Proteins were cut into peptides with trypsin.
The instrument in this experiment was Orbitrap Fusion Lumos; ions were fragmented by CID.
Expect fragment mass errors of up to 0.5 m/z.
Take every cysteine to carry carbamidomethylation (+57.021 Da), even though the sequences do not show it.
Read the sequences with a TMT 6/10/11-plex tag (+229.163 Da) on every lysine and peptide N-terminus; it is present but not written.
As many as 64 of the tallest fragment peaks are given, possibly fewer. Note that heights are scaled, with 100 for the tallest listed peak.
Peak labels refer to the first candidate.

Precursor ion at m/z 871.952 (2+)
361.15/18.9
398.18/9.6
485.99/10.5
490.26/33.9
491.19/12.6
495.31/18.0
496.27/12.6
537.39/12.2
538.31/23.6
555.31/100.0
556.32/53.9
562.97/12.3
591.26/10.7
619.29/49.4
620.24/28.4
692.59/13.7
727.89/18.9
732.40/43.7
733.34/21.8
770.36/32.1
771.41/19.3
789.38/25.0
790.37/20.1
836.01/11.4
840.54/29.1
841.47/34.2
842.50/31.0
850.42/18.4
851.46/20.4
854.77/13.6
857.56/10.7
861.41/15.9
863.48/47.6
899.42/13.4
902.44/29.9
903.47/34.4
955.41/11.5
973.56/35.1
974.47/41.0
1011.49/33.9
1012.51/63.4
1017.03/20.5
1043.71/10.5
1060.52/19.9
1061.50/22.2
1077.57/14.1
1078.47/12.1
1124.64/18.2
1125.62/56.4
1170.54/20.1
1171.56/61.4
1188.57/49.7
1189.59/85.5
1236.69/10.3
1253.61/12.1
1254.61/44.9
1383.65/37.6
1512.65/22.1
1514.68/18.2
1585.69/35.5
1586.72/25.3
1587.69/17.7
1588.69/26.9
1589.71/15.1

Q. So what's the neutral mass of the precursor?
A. First m/z − 1.00728, then × 2: 1741.889 Da.

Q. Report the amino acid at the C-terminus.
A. It is arginine (R).

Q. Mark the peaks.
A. 555.31 y5, 770.36 y7, 841.47 y8, 1011.49 y10, 1124.64 y11, 562.97 y11²⁺, 1253.61 y12, 490.26 b2, 619.29 b3, 732.40 b4, 789.38 b5, 902.44 b6, 973.56 b7, 1060.52 b8, 1188.57 b9, 538.31 y5-NH3, 1170.54 b9-H2O, 1171.56 b9-NH3, 591.26 a3, 361.15 y3 or b1, 491.19 b2 13C, 733.34 b4 13C

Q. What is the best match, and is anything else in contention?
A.
#1 MEELGLASQPPEGR (prob. 99%)

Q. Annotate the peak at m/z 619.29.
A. m/z: 619.29 | Ion: b3 | Description: the first 3 residues (MEE), charge 1+

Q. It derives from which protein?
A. Retinoic acid-induced protein 1 (RAI1, Q7Z5J4), residues 1501 to 1514.